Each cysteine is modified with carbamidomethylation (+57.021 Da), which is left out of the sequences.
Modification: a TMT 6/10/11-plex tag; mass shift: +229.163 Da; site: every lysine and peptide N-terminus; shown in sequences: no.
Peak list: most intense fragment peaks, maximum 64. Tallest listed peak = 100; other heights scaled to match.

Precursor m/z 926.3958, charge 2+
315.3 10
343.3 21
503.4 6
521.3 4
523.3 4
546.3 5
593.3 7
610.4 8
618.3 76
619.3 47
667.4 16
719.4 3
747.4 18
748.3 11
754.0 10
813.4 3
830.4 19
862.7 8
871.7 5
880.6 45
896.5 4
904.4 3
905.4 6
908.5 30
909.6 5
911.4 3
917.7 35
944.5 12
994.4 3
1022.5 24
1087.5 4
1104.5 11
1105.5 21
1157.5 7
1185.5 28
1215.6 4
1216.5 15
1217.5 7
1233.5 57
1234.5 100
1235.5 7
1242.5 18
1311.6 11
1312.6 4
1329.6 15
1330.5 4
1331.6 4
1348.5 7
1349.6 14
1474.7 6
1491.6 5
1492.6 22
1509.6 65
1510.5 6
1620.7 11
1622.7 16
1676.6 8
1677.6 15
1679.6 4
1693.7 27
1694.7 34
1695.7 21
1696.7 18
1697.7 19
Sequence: ICDECN(deam)YGSYQGR (0.35)
Precursor neutral mass: 1850.777 Da
Peak annotations: 523.3 y4, 610.4 y5, 667.4 y6, 830.4 y7, 1105.5 y9, 1234.5 y10, 1349.6 y11, 1509.6 y12, 343.3 b1, 503.4 b2, 618.3 b3, 747.4 b4, 1022.5 b6, 1185.5 b7, 1242.5 b8, 1329.6 b9, 1492.6 b10, 1620.7 b11, 1677.6 b12, 593.3 y5-NH3, 813.4 y7-NH3, 1087.5 y9-H2O, 1216.5 y10-H2O, 1331.6 y11-H2O, 1491.6 y12-H2O, 1311.6 b9-H2O, 1474.7 b10-H2O, 315.3 a1, 719.4 a4, 994.4 a6, 1157.5 a7, 917.7 precursor-H2O²⁺, 748.3 b4 13C, 1235.5 y10 13C, 1330.5 b9 13C, 1510.5 y12 13C

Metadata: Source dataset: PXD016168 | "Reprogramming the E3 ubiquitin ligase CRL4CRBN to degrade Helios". Source species: Homo sapiens. Conditions of this sample: run type: fraction series; strain: Jurkat; material: cells; health: T-cell acute lymphoblastic leukemia cell line; time: 4 hours; tmt channels: vehicle (DMSO) x3, ALV1 1 µM, ALV2 1 µM; fraction: 24. The enzyme used for digestion was trypsin. Data were collected with CID fragmentation on Orbitrap Fusion Lumos. Fragment tolerance: 0.5 m/z.